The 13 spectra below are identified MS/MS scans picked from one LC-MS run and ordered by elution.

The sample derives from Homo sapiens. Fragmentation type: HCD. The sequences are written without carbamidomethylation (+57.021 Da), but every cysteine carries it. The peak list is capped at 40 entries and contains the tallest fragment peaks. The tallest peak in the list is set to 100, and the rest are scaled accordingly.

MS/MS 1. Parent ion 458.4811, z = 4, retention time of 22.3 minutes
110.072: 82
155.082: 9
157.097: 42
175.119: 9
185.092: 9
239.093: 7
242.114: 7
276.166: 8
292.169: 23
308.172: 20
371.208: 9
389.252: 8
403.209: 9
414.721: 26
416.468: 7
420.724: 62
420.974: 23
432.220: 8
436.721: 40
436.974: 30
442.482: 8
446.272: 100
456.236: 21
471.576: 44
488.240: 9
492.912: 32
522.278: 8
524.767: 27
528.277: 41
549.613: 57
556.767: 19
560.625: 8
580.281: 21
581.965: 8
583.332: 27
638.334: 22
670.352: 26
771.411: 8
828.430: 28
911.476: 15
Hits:
  SPGLHVQHM(ox)GTSHGITR	very high
Error: -0.1 ppm
Explained intensity: 69%
From protein: Coiled-coil domain-containing protein 6 (CCDC6, Q16204)
Residues: 395-411
Protein's organism: Homo sapiens
Annotation:
110.072: 82 immonium H
155.082: 9 internal PG
157.097: 42 a2
175.119: 9 y1
185.092: 9 b2
239.093: 7 ?
242.114: 7 b3
276.166: 8 y2
292.169: 23 y5^2
308.172: 20 internal GLH
371.208: 9 ?
389.252: 8 y3
403.209: 9 ?
414.721: 26 y8^2
416.468: 7 ?
420.724: 62 ?
420.974: 23 ?
432.220: 8 ?
436.721: 40 y16^4
436.974: 30 y16^4 isotope
442.482: 8 prec-CH4SO^4
446.272: 100 y4
456.236: 21 y9-CH4SO^2
471.576: 44 ?
488.240: 9 y9^2
492.912: 32 y13^3
522.278: 8 ?
524.767: 27 y10-CH4SO^2
528.277: 41 ?
549.613: 57 y15^3
556.767: 19 y10^2
560.625: 8 ?
580.281: 21 ?
581.965: 8 y16^3
583.332: 27 y5
638.334: 22 ?
670.352: 26 ?
771.411: 8 y7
828.430: 28 y8
911.476: 15 y9-CH4SO

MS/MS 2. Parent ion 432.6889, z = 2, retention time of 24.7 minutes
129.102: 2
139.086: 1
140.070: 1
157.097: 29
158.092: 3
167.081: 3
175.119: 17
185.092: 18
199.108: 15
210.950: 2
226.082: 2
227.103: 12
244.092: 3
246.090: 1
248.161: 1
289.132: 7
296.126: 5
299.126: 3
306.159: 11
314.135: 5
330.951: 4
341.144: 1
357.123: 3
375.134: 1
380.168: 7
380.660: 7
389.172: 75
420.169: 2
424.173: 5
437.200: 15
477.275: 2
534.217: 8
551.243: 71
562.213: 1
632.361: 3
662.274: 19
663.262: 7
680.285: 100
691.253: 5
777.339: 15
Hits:
  SPENMMR	very high
Error: +0.3 ppm
Explained intensity: 94%
From protein: Coiled-coil domain-containing protein 6 (CCDC6, Q16204)
Residues: 254-260
Protein's organism: Homo sapiens
Annotation:
129.102: 2 ?
139.086: 1 ?
140.070: 1 ?
157.097: 29 a2
158.092: 3 y1-NH3
167.081: 3 b2-H2O
175.119: 17 y1
185.092: 18 b2
199.108: 15 internal PE-CO
210.950: 2 ?
226.082: 2 internal EN-H2O
227.103: 12 internal PE
244.092: 3 internal EN
246.090: 1 internal NM
248.161: 1 ?
289.132: 7 y2-NH3
296.126: 5 b3-H2O
299.126: 3 ?
306.159: 11 y2
314.135: 5 b3
330.951: 4 ?
341.144: 1 internal PEN
357.123: 3 internal ENM-H2O
375.134: 1 internal ENM
380.168: 7 y6-H2O^2
380.660: 7 y6-NH3^2
389.172: 75 y6^2
420.169: 2 y3-NH3
424.173: 5 prec-NH3^2
437.200: 15 y3
477.275: 2 ?
534.217: 8 y4-NH3
551.243: 71 y4
562.213: 1 ?
632.361: 3 ?
662.274: 19 y5-H2O
663.262: 7 y5-NH3
680.285: 100 y5
691.253: 5 ?
777.339: 15 y6

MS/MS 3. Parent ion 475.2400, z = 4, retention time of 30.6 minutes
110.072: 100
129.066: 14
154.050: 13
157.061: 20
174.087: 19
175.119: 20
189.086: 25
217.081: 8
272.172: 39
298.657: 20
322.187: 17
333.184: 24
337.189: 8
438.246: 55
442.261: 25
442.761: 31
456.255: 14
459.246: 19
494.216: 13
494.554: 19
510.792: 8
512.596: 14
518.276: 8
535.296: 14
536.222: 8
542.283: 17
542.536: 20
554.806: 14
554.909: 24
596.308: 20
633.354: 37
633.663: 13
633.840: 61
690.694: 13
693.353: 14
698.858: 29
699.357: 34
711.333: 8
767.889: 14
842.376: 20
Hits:
  HVQHMGTSHGITRPSPR	high
Error: -9.5 ppm
Explained intensity: 38%
From protein: Coiled-coil domain-containing protein 6 (CCDC6, Q16204)
Residues: 399-415
Protein's organism: Homo sapiens
Annotation:
110.072: 100 immonium H
129.066: 14 ?
154.050: 13 ?
157.061: 20 ?
174.087: 19 ?
175.119: 20 y1
189.086: 25 ?
217.081: 8 ?
272.172: 39 y2
298.657: 20 ?
322.187: 17 ?
333.184: 24 ?
337.189: 8 ?
438.246: 55 y4-H2O
442.261: 25 y8^2
442.761: 31 ?
456.255: 14 y4
459.246: 19 ?
494.216: 13 ?
494.554: 19 ?
510.792: 8 y9^2
512.596: 14 ?
518.276: 8 ?
535.296: 14 ?
536.222: 8 ?
542.283: 17 ?
542.536: 20 ?
554.806: 14 ?
554.909: 24 ?
596.308: 20 y11-NH3^2
633.354: 37 ?
633.663: 13 ?
633.840: 61 ?
690.694: 13 ?
693.353: 14 ?
698.858: 29 y13^2
699.357: 34 y13^2 isotope
711.333: 8 ?
767.889: 14 ?
842.376: 20 ?

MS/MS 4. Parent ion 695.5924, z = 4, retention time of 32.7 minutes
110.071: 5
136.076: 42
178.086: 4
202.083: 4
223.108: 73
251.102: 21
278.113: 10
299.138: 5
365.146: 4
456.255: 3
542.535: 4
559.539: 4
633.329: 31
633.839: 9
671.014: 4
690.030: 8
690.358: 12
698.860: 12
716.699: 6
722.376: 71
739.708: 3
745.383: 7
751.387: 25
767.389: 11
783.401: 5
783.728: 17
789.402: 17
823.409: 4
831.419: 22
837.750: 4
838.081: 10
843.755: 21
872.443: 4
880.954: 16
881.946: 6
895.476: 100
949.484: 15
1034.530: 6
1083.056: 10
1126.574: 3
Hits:
  SYYNSPGLHVQHMGTSHGITRPSPR	very high
Error: -0.1 ppm
Explained intensity: 64%
From protein: Coiled-coil domain-containing protein 6 (CCDC6, Q16204)
Residues: 391-415
Protein's organism: Homo sapiens
Annotation:
110.071: 5 immonium H
136.076: 42 immonium Y
178.086: 4 ?
202.083: 4 internal NS
223.108: 73 a2
251.102: 21 b2
278.113: 10 internal YN
299.138: 5 ?
365.146: 4 internal YNS
456.255: 3 y4
542.535: 4 ?
559.539: 4 ?
633.329: 31 ?
633.839: 9 ?
671.014: 4 y18^3
690.030: 8 y19^3
690.358: 12 ?
698.860: 12 y13^2
716.699: 6 ?
722.376: 71 y20^3
739.708: 3 ?
745.383: 7 ?
751.387: 25 y21^3
767.389: 11 y14^2
783.401: 5 ?
783.728: 17 ?
789.402: 17 y22^3
823.409: 4 ?
831.419: 22 y15^2
837.750: 4 ?
838.081: 10 ?
843.755: 21 y23^3
872.443: 4 y16-NH3^2
880.954: 16 y16^2
881.946: 6 ?
895.476: 100 ?
949.484: 15 y17^2
1034.530: 6 y19^2
1083.056: 10 y20^2
1126.574: 3 y21^2

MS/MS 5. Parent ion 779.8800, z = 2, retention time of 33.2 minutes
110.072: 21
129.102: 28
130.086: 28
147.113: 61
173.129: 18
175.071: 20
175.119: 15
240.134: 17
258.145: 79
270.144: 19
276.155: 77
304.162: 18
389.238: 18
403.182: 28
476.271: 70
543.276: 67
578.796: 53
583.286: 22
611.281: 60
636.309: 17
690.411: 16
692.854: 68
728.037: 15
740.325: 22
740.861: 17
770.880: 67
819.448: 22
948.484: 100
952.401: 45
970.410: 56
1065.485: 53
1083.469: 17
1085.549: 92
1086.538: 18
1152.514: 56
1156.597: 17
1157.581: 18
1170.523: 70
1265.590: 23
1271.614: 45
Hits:
  SSLDAHEETISIEK	very high
Error: -4.3 ppm
Explained intensity: 90%
From protein: Serine/threonine-protein phosphatase 4 regulatory subunit 1 (PPP4R1, Q8TF05)
Residues: 537-550
Protein's organism: Homo sapiens
Annotation:
110.072: 21 immonium H
129.102: 28 y1-H2O
130.086: 28 y1-NH3
147.113: 61 y1
173.129: 18 ?
175.071: 20 b2
175.119: 15 ?
240.134: 17 ?
258.145: 79 y2-H2O
270.144: 19 b3-H2O
276.155: 77 y2
304.162: 18 ?
389.238: 18 y3
403.182: 28 b4
476.271: 70 y4
543.276: 67 y9^2
578.796: 53 y10^2
583.286: 22 a6
611.281: 60 b6
636.309: 17 y11^2
690.411: 16 y6
692.854: 68 y12^2
728.037: 15 ?
740.325: 22 b7
740.861: 17 ?
770.880: 67 prec-H2O^2
819.448: 22 y7
948.484: 100 y8
952.401: 45 b9-H2O
970.410: 56 b9
1065.485: 53 b10-H2O
1083.469: 17 ?
1085.549: 92 y9
1086.538: 18 ?
1152.514: 56 b11-H2O
1156.597: 17 y10
1157.581: 18 ?
1170.523: 70 b11
1265.590: 23 b12-H2O
1271.614: 45 y11

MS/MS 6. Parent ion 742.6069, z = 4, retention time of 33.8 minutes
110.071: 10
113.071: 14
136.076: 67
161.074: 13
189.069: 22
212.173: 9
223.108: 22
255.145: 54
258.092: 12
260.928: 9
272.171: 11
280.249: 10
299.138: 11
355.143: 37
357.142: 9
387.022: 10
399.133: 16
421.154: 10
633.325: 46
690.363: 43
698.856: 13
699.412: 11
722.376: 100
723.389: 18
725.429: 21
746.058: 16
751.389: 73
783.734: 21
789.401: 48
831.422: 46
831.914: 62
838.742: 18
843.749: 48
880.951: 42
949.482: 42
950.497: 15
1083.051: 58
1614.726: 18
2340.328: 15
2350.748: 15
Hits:
  GMSYYNSPGLHVQHMGTSHGITRPSPR	high
Error: -1.5 ppm
Explained intensity: 63%
From protein: Coiled-coil domain-containing protein 6 (CCDC6, Q16204)
Residues: 389-415
Protein's organism: Homo sapiens
Annotation:
110.071: 10 immonium H
113.071: 14 ?
136.076: 67 immonium Y
161.074: 13 a2
189.069: 22 b2
212.173: 9 ?
223.108: 22 ?
255.145: 54 y2-NH3
258.092: 12 b3-H2O
260.928: 9 ?
272.171: 11 y2
280.249: 10 ?
299.138: 11 ?
355.143: 37 ?
357.142: 9 ?
387.022: 10 ?
399.133: 16 ?
421.154: 10 b4-H2O
633.325: 46 y17^3
690.363: 43 ?
698.856: 13 y13^2
699.412: 11 ?
722.376: 100 y20^3
723.389: 18 ?
725.429: 21 ?
746.058: 16 ?
751.389: 73 y21^3
783.734: 21 ?
789.401: 48 y22^3
831.422: 46 y15^2
831.914: 62 ?
838.742: 18 ?
843.749: 48 y23^3
880.951: 42 y16^2
949.482: 42 y17^2
950.497: 15 ?
1083.051: 58 y20^2
1614.726: 18 ?
2340.328: 15 ?
2350.748: 15 ?

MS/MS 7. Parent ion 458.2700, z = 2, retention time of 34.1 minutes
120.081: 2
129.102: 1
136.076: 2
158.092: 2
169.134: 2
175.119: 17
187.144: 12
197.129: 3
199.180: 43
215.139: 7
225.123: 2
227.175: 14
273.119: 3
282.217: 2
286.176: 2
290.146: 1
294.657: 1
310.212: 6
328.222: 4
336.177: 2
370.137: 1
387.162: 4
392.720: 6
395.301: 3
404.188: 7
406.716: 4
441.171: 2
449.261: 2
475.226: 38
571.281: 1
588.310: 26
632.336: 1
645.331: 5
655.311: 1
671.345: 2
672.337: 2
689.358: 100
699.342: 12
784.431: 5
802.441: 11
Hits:
  LLTLANDR	high
Error: +7.5 ppm
Explained intensity: 89%
From protein: Serine/threonine-protein phosphatase 4 regulatory subunit 1 (PPP4R1, Q8TF05)
Residues: 870-877
Protein's organism: Homo sapiens
Annotation:
120.081: 2 ?
129.102: 1 ?
136.076: 2 ?
158.092: 2 y1-NH3
169.134: 2 ?
175.119: 17 y1
187.144: 12 internal LT-CO
197.129: 3 internal LT-H2O
199.180: 43 a2
215.139: 7 internal LT
225.123: 2 ?
227.175: 14 b2
273.119: 3 y2-NH3
282.217: 2 ?
286.176: 2 internal TLA
290.146: 1 y2
294.657: 1 y5^2
310.212: 6 b3-H2O
328.222: 4 b3
336.177: 2 y6-H2O^2
370.137: 1 ?
387.162: 4 y3-NH3
392.720: 6 y7-H2O^2
395.301: 3 ?
404.188: 7 y3
406.716: 4 ?
441.171: 2 ?
449.261: 2 prec-H2O^2
475.226: 38 y4
571.281: 1 y5-NH3
588.310: 26 y5
632.336: 1 ?
645.331: 5 ?
655.311: 1 ?
671.345: 2 y6-H2O
672.337: 2 y6-NH3
689.358: 100 y6
699.342: 12 ?
784.431: 5 y7-H2O
802.441: 11 y7

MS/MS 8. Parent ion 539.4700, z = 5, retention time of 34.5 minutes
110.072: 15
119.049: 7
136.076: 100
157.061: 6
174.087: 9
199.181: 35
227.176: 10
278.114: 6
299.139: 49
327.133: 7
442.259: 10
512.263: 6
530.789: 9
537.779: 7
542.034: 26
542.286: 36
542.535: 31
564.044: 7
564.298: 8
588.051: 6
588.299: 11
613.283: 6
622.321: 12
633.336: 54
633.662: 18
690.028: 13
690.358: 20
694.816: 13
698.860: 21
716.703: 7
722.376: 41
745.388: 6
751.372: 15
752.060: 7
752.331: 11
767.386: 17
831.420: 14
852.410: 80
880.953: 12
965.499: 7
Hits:
  YYNSPGLHVQHMGTSHGITRPSPR picked at isotope +1	high
Explained intensity: 49%
From protein: Coiled-coil domain-containing protein 6 (CCDC6, Q16204)
Residues: 392-415
Protein's organism: Homo sapiens
Annotation:
110.072: 15 immonium H
119.049: 7 ?
136.076: 100 immonium Y
157.061: 6 ?
174.087: 9 ?
199.181: 35 ?
227.176: 10 ?
278.114: 6 internal YN
299.139: 49 a2
327.133: 7 b2
442.259: 10 y8^2
512.263: 6 ?
530.789: 9 ?
537.779: 7 ?
542.034: 26 ?
542.286: 36 ?
542.535: 31 ?
564.044: 7 ?
564.298: 8 ?
588.051: 6 ?
588.299: 11 ?
613.283: 6 ?
622.321: 12 ?
633.336: 54 y12^2
633.662: 18 ?
690.028: 13 y19^3
690.358: 20 y19^3 isotope
694.816: 13 ?
698.860: 21 y13^2
716.703: 7 ?
722.376: 41 y20^3
745.388: 6 ?
751.372: 15 ?
752.060: 7 ?
752.331: 11 ?
767.386: 17 y14^2
831.420: 14 y15^2
852.410: 80 ?
880.953: 12 y16^2
965.499: 7 ?

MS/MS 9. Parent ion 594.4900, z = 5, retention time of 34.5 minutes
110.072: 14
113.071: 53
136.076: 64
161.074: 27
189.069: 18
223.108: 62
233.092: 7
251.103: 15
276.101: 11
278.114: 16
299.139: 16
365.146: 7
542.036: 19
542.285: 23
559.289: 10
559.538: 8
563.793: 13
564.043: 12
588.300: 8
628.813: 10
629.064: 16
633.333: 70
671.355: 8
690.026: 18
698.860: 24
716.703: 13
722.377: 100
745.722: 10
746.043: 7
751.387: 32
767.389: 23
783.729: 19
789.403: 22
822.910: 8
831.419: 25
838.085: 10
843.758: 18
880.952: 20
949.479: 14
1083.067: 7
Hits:
  (ac)-M(ox)SYYNSPGLHVQHMGTSHGITRPSPR	high
Error: +9.0 ppm
Explained intensity: 70%
From protein: Coiled-coil domain-containing protein 6 (CCDC6, Q16204)
Residues: 390-415
Protein's organism: Homo sapiens
Annotation:
110.072: 14 immonium H
113.071: 53 ?
136.076: 64 immonium Y
161.074: 27 internal MG-CO
189.069: 18 internal MG
223.108: 62 internal SY-CO
233.092: 7 internal SY-H2O
251.103: 15 internal SY
276.101: 11 ?
278.114: 16 internal YN
299.139: 16 ?
365.146: 7 internal YNS
542.036: 19 ?
542.285: 23 ?
559.289: 10 ?
559.538: 8 ?
563.793: 13 ?
564.043: 12 ?
588.300: 8 ?
628.813: 10 ?
629.064: 16 ?
633.333: 70 y12^2
671.355: 8 ?
690.026: 18 y19^3
698.860: 24 y13^2
716.703: 13 ?
722.377: 100 y20^3
745.722: 10 ?
746.043: 7 ?
751.387: 32 y21^3
767.389: 23 y14^2
783.729: 19 ?
789.403: 22 y22^3
822.910: 8 y15-NH3^2
831.419: 25 y15^2
838.085: 10 ?
843.758: 18 y23^3
880.952: 20 y16^2
949.479: 14 y17^2
1083.067: 7 y20^2

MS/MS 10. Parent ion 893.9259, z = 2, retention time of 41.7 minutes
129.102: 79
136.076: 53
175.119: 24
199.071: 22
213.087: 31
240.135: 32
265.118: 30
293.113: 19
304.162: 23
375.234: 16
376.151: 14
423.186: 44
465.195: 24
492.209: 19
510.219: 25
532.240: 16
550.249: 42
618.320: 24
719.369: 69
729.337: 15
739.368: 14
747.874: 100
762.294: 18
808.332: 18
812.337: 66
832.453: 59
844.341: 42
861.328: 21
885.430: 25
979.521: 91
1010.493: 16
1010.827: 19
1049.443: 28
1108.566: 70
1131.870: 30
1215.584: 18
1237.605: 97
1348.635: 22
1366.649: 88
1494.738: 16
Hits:
  YEKEEEFLTNELSR	very high
Error: -2.7 ppm
Explained intensity: 59%
From protein: Coiled-coil domain-containing protein 6 (CCDC6, Q16204)
Residues: 134-147
Protein's organism: Homo sapiens
Annotation:
129.102: 79 ?
136.076: 53 immonium Y
175.119: 24 y1
199.071: 22 ?
213.087: 31 ?
240.135: 32 ?
265.118: 30 a2
293.113: 19 b2
304.162: 23 ?
375.234: 16 y3
376.151: 14 ?
423.186: 44 ?
465.195: 24 ?
492.209: 19 ?
510.219: 25 ?
532.240: 16 b4-H2O
550.249: 42 b4
618.320: 24 y5
719.369: 69 y6
729.337: 15 ?
739.368: 14 y12-NH3^2
747.874: 100 y12^2
762.294: 18 ?
808.332: 18 b6
812.337: 66 ?
832.453: 59 y7
844.341: 42 ?
861.328: 21 ?
885.430: 25 ?
979.521: 91 y8
1010.493: 16 ?
1010.827: 19 ?
1049.443: 28 ?
1108.566: 70 y9
1131.870: 30 ?
1215.584: 18 ?
1237.605: 97 y10
1348.635: 22 y11-H2O
1366.649: 88 y11
1494.738: 16 y12

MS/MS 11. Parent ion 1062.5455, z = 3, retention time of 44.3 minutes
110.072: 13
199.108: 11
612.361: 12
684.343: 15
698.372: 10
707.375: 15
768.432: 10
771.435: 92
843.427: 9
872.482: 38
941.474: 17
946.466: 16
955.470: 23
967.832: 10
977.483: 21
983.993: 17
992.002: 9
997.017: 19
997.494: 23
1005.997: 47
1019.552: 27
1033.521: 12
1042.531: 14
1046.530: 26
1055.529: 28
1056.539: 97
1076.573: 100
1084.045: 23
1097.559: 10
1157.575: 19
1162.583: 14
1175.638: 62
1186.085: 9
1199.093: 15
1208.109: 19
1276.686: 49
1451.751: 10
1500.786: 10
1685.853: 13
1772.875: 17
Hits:
  TPSPSSSRPISPGLSYASHTVGFTPPTSLTR	high
Error: -0.2 ppm
Explained intensity: 82%
From protein: Coiled-coil domain-containing protein 6 (CCDC6, Q16204)
Residues: 357-387
Protein's organism: Homo sapiens
Annotation:
110.072: 13 immonium H
199.108: 11 b2
612.361: 12 ?
684.343: 15 ?
698.372: 10 y13-H2O^2
707.375: 15 y13^2
768.432: 10 ?
771.435: 92 y7
843.427: 9 b17^2
872.482: 38 y8
941.474: 17 ?
946.466: 16 b19-H2O^2
955.470: 23 b19^2
967.832: 10 ?
977.483: 21 ?
983.993: 17 ?
992.002: 9 ?
997.017: 19 ?
997.494: 23 b20-NH3^2
1005.997: 47 b20^2
1019.552: 27 y9
1033.521: 12 ?
1042.531: 14 ?
1046.530: 26 b21-H2O^2
1055.529: 28 b21^2
1056.539: 97 prec-H2O^3
1076.573: 100 y10
1084.045: 23 b22^2
1097.559: 10 b11
1157.575: 19 b23^2
1162.583: 14 ?
1175.638: 62 y11
1186.085: 9 ?
1199.093: 15 b24-H2O^2
1208.109: 19 b24^2
1276.686: 49 y12
1451.751: 10 b15
1500.786: 10 y14
1685.853: 13 b17
1772.875: 17 b18

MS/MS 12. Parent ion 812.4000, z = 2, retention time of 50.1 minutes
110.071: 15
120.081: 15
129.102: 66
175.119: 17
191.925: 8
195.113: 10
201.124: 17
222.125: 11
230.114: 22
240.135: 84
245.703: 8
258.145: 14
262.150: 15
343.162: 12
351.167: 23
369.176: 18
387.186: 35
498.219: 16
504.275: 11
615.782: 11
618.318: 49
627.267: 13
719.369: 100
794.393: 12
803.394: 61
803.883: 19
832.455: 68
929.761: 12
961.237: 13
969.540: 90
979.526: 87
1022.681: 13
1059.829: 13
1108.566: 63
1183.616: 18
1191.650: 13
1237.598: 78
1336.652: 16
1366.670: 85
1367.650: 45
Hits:
  EKEEEFLTNELSR	very high
Error: +4.1 ppm
Explained intensity: 67%
From protein: Coiled-coil domain-containing protein 6 (CCDC6, Q16204)
Residues: 135-147
Protein's organism: Homo sapiens
Annotation:
110.071: 15 ?
120.081: 15 immonium F
129.102: 66 ?
175.119: 17 y1
191.925: 8 ?
195.113: 10 ?
201.124: 17 internal LS
222.125: 11 ?
230.114: 22 ?
240.135: 84 b2-H2O
245.703: 8 ?
258.145: 14 b2
262.150: 15 y2
343.162: 12 ?
351.167: 23 ?
369.176: 18 b3-H2O
387.186: 35 b3
498.219: 16 b4-H2O
504.275: 11 y4
615.782: 11 ?
618.318: 49 y5
627.267: 13 b5-H2O
719.369: 100 y6
794.393: 12 ?
803.394: 61 prec-H2O^2
803.883: 19 prec-NH3^2
832.455: 68 y7
929.761: 12 ?
961.237: 13 ?
969.540: 90 ?
979.526: 87 y8
1022.681: 13 ?
1059.829: 13 ?
1108.566: 63 y9
1183.616: 18 ?
1191.650: 13 ?
1237.598: 78 y10
1336.652: 16 ?
1366.670: 85 y11
1367.650: 45 ?

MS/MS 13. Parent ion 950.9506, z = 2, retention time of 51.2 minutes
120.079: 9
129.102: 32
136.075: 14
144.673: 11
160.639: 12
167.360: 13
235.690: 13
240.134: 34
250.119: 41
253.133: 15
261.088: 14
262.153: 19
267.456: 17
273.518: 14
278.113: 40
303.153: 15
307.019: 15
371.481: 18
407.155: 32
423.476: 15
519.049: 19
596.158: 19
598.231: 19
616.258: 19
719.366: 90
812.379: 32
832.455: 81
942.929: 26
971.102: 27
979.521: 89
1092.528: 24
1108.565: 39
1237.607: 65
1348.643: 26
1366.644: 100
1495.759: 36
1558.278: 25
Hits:
  NYEKEEEFLTNELSR	very high
Error: +0.8 ppm
Explained intensity: 58%
From protein: Coiled-coil domain-containing protein 6 (CCDC6, Q16204)
Residues: 133-147
Protein's organism: Homo sapiens
Annotation:
120.079: 9 immonium F
129.102: 32 ?
136.075: 14 immonium Y
144.673: 11 ?
160.639: 12 ?
167.360: 13 ?
235.690: 13 ?
240.134: 34 ?
250.119: 41 a2
253.133: 15 ?
261.088: 14 b2-NH3
262.153: 19 y2
267.456: 17 ?
273.518: 14 ?
278.113: 40 b2
303.153: 15 ?
307.019: 15 ?
371.481: 18 ?
407.155: 32 b3
423.476: 15 ?
519.049: 19 ?
596.158: 19 ?
598.231: 19 ?
616.258: 19 ?
719.366: 90 y6
812.379: 32 ?
832.455: 81 y7
942.929: 26 ?
971.102: 27 ?
979.521: 89 y8
1092.528: 24 ?
1108.565: 39 y9
1237.607: 65 y10
1348.643: 26 y11-H2O
1366.644: 100 y11
1495.759: 36 ?
1558.278: 25 ?